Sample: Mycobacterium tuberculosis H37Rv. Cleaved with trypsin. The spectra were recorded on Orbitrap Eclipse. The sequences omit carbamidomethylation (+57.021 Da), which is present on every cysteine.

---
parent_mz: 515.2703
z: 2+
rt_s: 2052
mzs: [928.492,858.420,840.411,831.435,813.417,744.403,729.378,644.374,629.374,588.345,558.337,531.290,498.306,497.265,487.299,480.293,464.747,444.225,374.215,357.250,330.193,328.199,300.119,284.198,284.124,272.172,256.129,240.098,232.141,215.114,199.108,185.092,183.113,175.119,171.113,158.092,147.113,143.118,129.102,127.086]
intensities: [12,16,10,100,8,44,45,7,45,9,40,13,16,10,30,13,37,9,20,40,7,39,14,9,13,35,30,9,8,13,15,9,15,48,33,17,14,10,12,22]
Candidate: TPSDAALAQR (confident, 99%)
Mods: none | Theoretical neutral mass: 1028.5251 Da | Precursor error: +0.9 ppm | Backbone bonds with an ion: 8 of 9 | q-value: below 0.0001 | Source protein: Crossover junction endodeoxyribonuclease RuvC (ruvC, P9WGV9) | Organism: Mycobacterium tuberculosis | Precursor neutral mass: 1028.526 Da | Order taken from the database: A8-Q9
Labelled peaks: y1-NH3 (158.09); a2 (171.11); y1 (175.12); int PS (185.09); b2 (199.11); int PSD (300.12); y3 (374.22); y9++ (464.75); y4 (487.30); y5 (558.34); y6 (629.37); y7 (744.40); y8-H2O (813.42); y8 (831.44); y9 (928.49)